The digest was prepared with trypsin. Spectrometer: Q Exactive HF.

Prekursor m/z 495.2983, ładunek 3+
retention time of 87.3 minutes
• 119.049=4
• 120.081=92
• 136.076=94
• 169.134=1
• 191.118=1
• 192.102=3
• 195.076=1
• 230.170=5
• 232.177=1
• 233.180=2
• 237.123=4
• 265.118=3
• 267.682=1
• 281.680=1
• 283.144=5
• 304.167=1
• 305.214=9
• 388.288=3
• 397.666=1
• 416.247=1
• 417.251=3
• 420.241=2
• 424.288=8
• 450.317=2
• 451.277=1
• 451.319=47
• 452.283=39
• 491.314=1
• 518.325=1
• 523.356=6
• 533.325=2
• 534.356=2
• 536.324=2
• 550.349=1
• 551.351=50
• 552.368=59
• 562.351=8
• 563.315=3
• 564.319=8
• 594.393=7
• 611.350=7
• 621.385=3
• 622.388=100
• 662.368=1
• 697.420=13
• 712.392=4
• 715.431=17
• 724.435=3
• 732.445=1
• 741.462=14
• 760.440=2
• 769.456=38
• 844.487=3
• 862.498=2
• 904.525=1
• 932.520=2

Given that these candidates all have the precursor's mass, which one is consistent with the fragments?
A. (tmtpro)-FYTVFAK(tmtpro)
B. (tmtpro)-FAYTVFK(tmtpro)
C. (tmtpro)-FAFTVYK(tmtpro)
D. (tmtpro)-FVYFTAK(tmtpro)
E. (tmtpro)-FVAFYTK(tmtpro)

E ((tmtpro)-FVAFYTK(tmtpro)).

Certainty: 99%
Fragment annotation: 451.319 [y1], 552.368 [y2], 715.431 [y3], 862.498 [y4], 452.283 [b1], 551.351 [b2], 622.388 [b3], 769.456 [b4], 932.520 [b5], 534.356 [y2-H2O], 267.682 [y2-H2O++], 697.420 [y3-H2O], 844.487 [y4-H2O], 424.288 [a1], 523.356 [a2], 594.393 [a3], 741.462 [a4], 904.525 [a5], 237.123 [YT-CO internal], 265.118 [YT internal], 120.081 [imm(F)], 136.076 [imm(Y)], 305.214 [cleaved tag]